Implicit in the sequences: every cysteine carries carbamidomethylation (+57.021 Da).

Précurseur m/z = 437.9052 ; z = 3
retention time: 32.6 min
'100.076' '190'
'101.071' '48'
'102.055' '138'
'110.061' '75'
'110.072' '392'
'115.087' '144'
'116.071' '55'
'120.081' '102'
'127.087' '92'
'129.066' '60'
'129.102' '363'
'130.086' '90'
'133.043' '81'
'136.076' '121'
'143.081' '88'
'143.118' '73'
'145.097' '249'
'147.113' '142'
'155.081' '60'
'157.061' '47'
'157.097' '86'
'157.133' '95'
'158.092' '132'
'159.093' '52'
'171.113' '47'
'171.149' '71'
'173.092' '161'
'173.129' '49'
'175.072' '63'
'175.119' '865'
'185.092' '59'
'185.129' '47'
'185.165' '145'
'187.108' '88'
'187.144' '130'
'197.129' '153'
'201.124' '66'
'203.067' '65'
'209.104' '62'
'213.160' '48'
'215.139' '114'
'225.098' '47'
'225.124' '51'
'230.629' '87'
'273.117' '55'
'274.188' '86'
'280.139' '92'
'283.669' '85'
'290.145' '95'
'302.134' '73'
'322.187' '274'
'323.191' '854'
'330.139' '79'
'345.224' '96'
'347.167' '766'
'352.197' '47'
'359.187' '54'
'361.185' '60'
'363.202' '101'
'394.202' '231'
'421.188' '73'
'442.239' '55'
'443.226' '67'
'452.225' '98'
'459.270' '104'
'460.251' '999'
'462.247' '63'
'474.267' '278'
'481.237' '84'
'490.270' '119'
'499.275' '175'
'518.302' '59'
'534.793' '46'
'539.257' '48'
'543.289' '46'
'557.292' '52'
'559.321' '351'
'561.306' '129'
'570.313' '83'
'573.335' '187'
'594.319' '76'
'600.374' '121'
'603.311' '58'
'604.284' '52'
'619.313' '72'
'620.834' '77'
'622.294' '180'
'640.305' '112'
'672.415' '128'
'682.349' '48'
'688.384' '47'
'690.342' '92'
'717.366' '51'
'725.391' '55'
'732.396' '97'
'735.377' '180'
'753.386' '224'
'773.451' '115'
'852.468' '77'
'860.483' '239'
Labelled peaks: 175.119 y1, 290.145 y2, 347.167 y3, 559.321 y5, 773.451 y7, 860.483 y8, 499.275 y9(2+), 534.793 y10(2+), 570.313 y11(2+), 620.834 y12(2+), 173.092 b2, 452.225 b5, 539.257 b6, 640.305 b7, 753.386 b8, 158.092 y1-NH3, 273.117 y2-NH3, 330.139 y3-NH3, 490.270 y9-H2O(2+), 561.306 y11-H2O(2+), 155.081 b2-H2O, 622.294 b7-H2O, 735.377 b8-H2O, 474.267 b10-H2O(2+), 145.097 a2, 725.391 a8, 280.139 int(AAH), 110.072 H immonium
Peptide: ATAAHSTLIVGDR 0.60 or ATAAHSTLVIGDR 0.35
The peaks leave doubt about the order of one residue pair.
Precursor neutral mass: 1310.694 Da

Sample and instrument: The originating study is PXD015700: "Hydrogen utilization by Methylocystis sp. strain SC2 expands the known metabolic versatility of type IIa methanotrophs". The sample was sourced from Methylocystis hydrogenophila. The digestion used trypsin. Acquired on Q Exactive.